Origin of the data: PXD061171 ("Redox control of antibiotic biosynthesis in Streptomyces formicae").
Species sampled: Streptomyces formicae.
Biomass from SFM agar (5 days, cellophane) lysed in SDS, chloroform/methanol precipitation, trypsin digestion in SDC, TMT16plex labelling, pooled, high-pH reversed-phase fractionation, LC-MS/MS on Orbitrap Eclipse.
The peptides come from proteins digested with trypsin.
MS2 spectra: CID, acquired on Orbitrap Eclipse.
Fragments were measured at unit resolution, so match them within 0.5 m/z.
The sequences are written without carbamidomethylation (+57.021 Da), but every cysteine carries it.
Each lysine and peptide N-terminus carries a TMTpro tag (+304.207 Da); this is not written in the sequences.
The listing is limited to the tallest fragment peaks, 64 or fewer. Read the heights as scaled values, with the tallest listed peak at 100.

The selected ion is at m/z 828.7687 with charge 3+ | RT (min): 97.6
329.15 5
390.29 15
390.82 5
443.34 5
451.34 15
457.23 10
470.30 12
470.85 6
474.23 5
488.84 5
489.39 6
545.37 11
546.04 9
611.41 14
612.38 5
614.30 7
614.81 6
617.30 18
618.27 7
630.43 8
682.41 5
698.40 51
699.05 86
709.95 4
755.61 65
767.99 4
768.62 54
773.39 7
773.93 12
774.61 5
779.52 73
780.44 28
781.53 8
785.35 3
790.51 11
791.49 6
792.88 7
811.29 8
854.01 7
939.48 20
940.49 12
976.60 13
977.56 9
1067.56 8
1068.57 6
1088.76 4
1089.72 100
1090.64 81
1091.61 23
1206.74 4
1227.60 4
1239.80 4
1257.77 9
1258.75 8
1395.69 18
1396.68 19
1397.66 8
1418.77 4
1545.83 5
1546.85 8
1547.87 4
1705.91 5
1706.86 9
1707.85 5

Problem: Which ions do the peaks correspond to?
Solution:
- b6, 1089.72
- b6 M+1, 1090.64
- y4, 779.52
- y10 2+, 698.40
- y4 M+1, 780.44
- y5, 939.48
- y10 M+1, 1396.68
- y10, 1395.69
- y4 2+, 390.29
- y1, 451.34
- y2, 611.41
- b5, 976.60
- y5 2+, 470.30
- y5 M+1, 940.49
- b4, 790.51
- b6 2+, 545.37
- b8, 1257.77
- b5 M+1, 977.56
- y7, 1067.56
- b8 M+1, 1258.75
- b3, 630.43
- b11 2+, 773.39
- y8 2+, 614.30
- b4 M+1, 791.49
- y7 M+1, 1068.57
- a2, 489.39
- b11, 1545.83
- b5 2+, 488.84
- b12, 1705.91
- y3, 682.41
- y2 M+1, 612.38
- b8-H2O, 1239.80
- y8, 1227.60

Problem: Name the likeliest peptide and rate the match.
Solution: VLLCWLPACGACPACK 99%

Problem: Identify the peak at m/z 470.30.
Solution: The signal at m/z 470.30 corresponds to y5 2+, namely the last 5 residues (CPACK), charge 2+.

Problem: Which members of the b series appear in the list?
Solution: b3, b4, b5, b6, b8, b11 and b12.

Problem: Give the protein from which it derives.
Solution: Alcohol dehydrogenase (KY5_2365c, A0A291Q7B1), residues 83 to 98.

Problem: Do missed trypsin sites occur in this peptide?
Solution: Missed sites: 0.